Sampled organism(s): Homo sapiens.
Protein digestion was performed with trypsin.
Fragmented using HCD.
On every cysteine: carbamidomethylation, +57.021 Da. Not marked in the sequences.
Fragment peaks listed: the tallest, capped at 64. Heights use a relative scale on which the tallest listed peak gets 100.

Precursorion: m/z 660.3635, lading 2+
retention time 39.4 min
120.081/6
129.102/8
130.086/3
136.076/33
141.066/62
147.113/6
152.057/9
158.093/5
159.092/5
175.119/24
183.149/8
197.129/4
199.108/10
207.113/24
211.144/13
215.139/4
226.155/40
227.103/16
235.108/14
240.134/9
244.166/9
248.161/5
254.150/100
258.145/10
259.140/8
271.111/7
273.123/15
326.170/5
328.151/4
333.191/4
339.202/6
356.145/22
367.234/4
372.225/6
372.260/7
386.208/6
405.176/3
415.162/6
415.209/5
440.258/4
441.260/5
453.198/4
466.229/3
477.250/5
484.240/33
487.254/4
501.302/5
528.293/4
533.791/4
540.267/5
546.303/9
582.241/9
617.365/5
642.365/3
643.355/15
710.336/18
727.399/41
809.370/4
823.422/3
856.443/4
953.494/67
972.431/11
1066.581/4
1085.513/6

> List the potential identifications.
[+43.0058]-PLLPEPEEKPK
Est. probability: 0.99

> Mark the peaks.
y1-18 = 129.102 | y1-17 = 130.086 | b1 = 141.066 | y1 = 147.113 | int. LP-28 = 183.149 | int. PE-28 = 199.108 | int. LP = 211.144 | a2 = 226.155 | int. PE = 227.103 | int. EK-18 = 240.134 | y2 = 244.166 | b2 = 254.150 | int. EK = 258.145 | int. EPE = 356.145 | b3 = 367.234 | y3 = 372.260 | int. PEPE = 453.198 | y8^2 = 477.250 | int. PEEK = 484.240 | y4 = 501.302 | y9^2 = 533.791 | int. PEPEE = 582.241 | int. PEPEEK = 710.336 | y6 = 727.399 | y7 = 856.443 | y8 = 953.494 | y9 = 1066.581

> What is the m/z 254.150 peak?
m/z 254.150 represents b2, namely the first 2 residues (PL), charge 1+.

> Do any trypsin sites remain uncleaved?
The peptide contains none.

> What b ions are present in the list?
b1, b2 and b3.

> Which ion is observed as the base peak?
It is b2 at m/z 254.150: the first 2 residues (PL), charge 1+.